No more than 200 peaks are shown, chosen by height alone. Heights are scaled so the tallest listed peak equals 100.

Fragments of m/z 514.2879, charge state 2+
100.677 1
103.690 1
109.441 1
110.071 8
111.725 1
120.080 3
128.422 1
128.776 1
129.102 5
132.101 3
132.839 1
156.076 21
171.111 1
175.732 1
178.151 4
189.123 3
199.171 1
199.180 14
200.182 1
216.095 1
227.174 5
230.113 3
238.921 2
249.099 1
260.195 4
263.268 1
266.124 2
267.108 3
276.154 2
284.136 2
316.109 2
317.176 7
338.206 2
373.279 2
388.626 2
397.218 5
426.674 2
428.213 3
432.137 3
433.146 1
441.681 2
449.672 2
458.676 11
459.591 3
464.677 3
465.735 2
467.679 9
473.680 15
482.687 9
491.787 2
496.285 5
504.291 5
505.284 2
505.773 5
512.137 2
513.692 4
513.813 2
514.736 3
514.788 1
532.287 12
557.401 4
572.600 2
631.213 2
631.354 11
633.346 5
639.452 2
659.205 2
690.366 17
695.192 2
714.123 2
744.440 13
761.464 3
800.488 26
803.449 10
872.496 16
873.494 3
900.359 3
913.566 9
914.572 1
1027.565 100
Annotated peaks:
ion	m/z
imm(H)	110.071
y1	156.076
y2-H2O	266.124
y2-NH3	267.108
y2	284.136
y5 2+	317.176
b3	338.206
y3	397.218
y4	496.285
a5	504.291
precursor-H2O 2+	505.284
precursor-NH3 2+	505.773
b5	532.287
b6	631.354
y5	633.346
y6	690.366
b7	744.440
y7	803.449
b8	872.496
b8 iso1	873.494
precursor	1027.565
ID: [Gln->pyro-Glu]-QLLGHVLQH
Confidence: 0.99
Mods: cyclisation to pyroglutamate on the N-terminus | Calculated monoisotopic mass: 1026.5611 Da | Precursor mass error: +0.2 ppm | Bond coverage: 7 of 8 | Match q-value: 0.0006 | Order taken from the database: Q1-L2

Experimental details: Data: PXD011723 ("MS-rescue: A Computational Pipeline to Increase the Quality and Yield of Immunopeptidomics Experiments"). The material is from Homo sapiens. Take into account that no protease digestion was applied to these peptides. These spectra were measured on Orbitrap Fusion Lumos.